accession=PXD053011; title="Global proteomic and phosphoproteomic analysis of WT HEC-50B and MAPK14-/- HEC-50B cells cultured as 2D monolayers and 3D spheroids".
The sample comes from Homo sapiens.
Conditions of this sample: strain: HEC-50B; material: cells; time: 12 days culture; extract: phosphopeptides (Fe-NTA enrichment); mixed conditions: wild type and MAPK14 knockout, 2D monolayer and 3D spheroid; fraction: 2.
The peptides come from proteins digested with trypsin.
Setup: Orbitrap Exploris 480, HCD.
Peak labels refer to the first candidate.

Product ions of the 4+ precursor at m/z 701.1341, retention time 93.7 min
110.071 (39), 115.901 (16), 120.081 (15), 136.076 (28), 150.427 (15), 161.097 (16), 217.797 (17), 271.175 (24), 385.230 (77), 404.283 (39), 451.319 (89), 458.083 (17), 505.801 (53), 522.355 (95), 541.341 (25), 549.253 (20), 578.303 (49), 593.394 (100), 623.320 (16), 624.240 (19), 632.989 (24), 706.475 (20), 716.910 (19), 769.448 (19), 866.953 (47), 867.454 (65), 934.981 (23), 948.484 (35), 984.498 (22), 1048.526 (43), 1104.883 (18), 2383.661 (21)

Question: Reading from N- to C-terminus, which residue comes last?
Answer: K = lysine.

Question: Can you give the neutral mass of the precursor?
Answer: 2800.507 Da = 4 × (m/z − 1.00728).

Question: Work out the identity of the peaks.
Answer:
| m/z | ion |
|---|---|
| 110.07 | immonium H |
| 136.08 | immonium Y |
| 271.18 | b2++ |
| 385.23 | b4++ |
| 404.28 | b1+ |
| 451.32 | y1+ |
| 505.80 | b6++ |
| 522.36 | y2+ |
| 541.34 | b2+ |
| 578.30 | b13+++ |
| 593.39 | y3+ |
| 706.48 | y4+ |
| 769.45 | b4+ |
| 866.95 | b13++ |
| 867.45 | b13++ isotope |
| 948.48 | b14++ |
| 1048.53 | b16++ |

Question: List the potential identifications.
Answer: [TMTpro]-VHLDIQVGEHANDYAEIAAK[TMTpro] 99%

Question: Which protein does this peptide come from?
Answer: Transmembrane emp24 domain-containing protein 9 (TMED9, Q9BVK6), residues 139 to 158.

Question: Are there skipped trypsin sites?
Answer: Missed sites: 0.